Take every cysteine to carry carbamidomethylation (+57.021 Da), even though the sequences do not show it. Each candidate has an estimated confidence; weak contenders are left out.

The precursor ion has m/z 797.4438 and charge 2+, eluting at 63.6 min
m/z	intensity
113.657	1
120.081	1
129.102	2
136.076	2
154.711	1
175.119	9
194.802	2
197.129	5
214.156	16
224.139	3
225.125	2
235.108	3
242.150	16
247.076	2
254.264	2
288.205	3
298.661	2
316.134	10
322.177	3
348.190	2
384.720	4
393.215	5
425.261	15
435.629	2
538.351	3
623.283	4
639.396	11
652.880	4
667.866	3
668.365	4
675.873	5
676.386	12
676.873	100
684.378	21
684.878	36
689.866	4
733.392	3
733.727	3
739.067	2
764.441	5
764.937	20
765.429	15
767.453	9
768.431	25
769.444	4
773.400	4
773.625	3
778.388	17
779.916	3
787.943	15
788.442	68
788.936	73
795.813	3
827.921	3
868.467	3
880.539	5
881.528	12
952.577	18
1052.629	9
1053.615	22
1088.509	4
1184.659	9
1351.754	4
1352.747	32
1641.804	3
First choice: QLPAMTALQ(+0.98)TLHLR, near certain, 99%
PTMs: deamidation on Q9
Chemical formula: C70H120N20O20S
Calculated mass: 1592.8708 Da
Mass error: +1.4 ppm
Share of listed intensity explained: 63%
Cleavages seen: 11 of 13
From protein: Protein flightless-1 homolog (FLII, Q13045)
Position in protein: 193-206
Taxon: Homo sapiens
Precursor neutral mass: 1592.873 Da
Fragment matches: 175.119 = y1, 288.205 = y2, 425.261 = y3, 538.351 = y4, 639.396 = y5, 768.431 = y6, 881.528 = y7, 952.577 = y8, 1053.615 = y9, 1184.659 = y10, 1352.747 = y12, 676.873 = y12++, 242.150 = b2, 667.866 = y12-H2O++, 668.365 = y12-NH3++, 224.139 = b2-H2O, 225.125 = b2-NH3, 322.177 = b3-NH3, 393.215 = b4-NH3, 214.156 = a2, 788.442 = precursor-H2O++, 788.936 = precursor-NH3++

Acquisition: The sample under study is from Homo sapiens. The digest was prepared with trypsin. MS/MS fragmentation: HCD.